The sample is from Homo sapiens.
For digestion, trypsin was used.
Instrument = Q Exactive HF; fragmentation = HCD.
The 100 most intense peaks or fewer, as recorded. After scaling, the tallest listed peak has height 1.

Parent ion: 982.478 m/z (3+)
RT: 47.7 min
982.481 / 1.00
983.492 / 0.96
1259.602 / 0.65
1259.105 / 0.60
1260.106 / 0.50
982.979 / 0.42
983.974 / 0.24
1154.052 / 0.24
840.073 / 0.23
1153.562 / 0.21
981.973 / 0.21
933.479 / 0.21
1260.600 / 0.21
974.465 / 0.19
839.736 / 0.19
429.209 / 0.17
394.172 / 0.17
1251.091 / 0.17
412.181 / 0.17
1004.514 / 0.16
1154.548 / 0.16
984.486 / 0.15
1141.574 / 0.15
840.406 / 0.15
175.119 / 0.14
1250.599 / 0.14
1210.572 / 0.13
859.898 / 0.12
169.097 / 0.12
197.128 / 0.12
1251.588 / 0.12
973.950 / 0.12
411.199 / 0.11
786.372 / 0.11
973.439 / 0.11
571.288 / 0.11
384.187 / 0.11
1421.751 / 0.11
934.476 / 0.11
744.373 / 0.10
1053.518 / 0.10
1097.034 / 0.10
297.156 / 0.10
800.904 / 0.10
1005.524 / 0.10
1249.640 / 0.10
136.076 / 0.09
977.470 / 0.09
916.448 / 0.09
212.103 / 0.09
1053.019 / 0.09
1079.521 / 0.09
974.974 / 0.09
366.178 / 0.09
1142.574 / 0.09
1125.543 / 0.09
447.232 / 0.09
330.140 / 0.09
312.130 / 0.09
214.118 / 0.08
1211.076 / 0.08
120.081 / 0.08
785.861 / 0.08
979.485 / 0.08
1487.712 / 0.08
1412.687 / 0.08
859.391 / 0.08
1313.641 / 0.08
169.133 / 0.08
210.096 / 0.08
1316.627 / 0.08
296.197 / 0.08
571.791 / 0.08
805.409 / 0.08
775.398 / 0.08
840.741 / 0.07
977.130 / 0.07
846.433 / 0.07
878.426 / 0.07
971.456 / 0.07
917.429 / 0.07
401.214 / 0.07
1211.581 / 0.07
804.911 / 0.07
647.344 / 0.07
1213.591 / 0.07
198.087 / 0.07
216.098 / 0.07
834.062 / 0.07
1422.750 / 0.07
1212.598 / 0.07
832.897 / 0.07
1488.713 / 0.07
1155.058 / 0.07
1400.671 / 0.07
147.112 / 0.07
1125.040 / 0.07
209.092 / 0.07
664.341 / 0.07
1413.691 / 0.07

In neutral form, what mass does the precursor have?
Taking the proton mass 1.00728 off the m/z and then multiplying by 3 gives 2944.412 Da.

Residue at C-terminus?
R = arginine.

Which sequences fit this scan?
VGGTNPNGGSFEEVLSSTAHASAQSLAGGSR [99%]

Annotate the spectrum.
1259.60 = y26++ iso1, 1259.11 = y26++, 1260.11 = y26++ iso2, 1153.56 = y24++, 933.48 = y10, 1260.60 = y26++ iso3, 429.21 = b5, 1251.09 = y26-NH3++ iso1, 412.18 = b5-NH3, 1004.51 = y11, 1141.57 = y12, 175.12 = y1, 1250.60 = y26-NH3++, 1210.57 = y25++, 1251.59 = y26-NH3++ iso2, 411.20 = b5-H2O, 571.29 = y12++, 934.48 = y10 iso1, 744.37 = y16++, 1053.52 = y21++ iso1, 297.16 = b4-H2O, 800.90 = y17++, 1005.52 = y11 iso1, 916.45 = y10-NH3, 212.10 = internal NP, 1053.02 = y21++, 1142.57 = y12 iso1, 1125.54 = y23++ iso1, 447.23 = y5, 330.14 = internal GGTN, 214.12 = b3, 1211.08 = y25++ iso1, 120.08 = immonium F, 979.49 = y20++, 1487.71 = y16, 1313.64 = y14, 571.79 = y12++ iso1, 775.40 = y8, 846.43 = y9, 971.46 = b20++, 401.21 = a5, 1211.58 = y25++ iso2, 647.34 = y7, 198.09 = internal TN-H2O, 216.10 = internal TN, 1488.71 = y16 iso1, 1400.67 = y15, 1125.04 = y23++

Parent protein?
Tumor protein D53 (TPD52L1, Q16890), residues 165 to 195.

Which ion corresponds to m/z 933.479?
m/z 933.479 = y10; the last 10 residues (SAQSLAGGSR), charge 1+.

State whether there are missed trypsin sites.
There are none.

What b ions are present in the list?
b3, b5 and b20.